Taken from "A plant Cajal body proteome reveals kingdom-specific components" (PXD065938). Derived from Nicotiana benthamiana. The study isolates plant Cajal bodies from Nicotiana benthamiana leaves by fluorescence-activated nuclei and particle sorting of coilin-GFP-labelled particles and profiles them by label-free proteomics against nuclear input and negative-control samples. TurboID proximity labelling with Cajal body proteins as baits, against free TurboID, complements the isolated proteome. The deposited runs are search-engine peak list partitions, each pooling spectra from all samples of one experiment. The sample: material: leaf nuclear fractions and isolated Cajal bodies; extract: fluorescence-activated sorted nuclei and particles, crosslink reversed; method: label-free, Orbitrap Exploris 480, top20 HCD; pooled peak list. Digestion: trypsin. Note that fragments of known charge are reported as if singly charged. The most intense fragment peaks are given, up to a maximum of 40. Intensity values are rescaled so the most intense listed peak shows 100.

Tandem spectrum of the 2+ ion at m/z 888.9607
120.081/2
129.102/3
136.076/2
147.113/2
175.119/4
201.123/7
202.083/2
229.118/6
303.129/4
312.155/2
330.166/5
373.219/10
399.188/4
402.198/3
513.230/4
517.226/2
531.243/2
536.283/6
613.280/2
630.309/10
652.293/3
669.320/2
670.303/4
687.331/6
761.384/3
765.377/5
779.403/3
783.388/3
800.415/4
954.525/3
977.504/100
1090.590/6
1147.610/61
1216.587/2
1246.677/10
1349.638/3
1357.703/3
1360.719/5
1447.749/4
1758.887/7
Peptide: DITSNVGLPTGSVYPTR (0.99)
Modified residues: none | Chemical formula: C77H125N21O27 | Calculated mass: 1775.9054 Da | Bond coverage: 11 of 16 | Residues whose order the peaks leave open: D1-I2, P9-T10, G11-V13, P15-T16
Ion assignments: 136.076 (imm Y), 175.119 (y1), 201.123 (a2), 202.083 (int SN), 229.118 (b2), 303.129 (int TSN), 312.155 (b3-H2O), 330.166 (b3), 373.219 (y3), 399.188 (b4-H2O), 402.198 (int TSNV), 513.230 (b5-H2O), 531.243 (b5), 536.283 (y4), 613.280 (b6-NH3), 630.309 (b6), 669.320 (b7-H2O), 670.303 (b7-NH3), 687.331 (b7), 779.403 (y7), 783.388 (b8-NH3), 800.415 (b8), 977.504 (y9), 1090.590 (y10), 1147.610 (y11), 1246.677 (y12), 1360.719 (y13), 1447.749 (y14)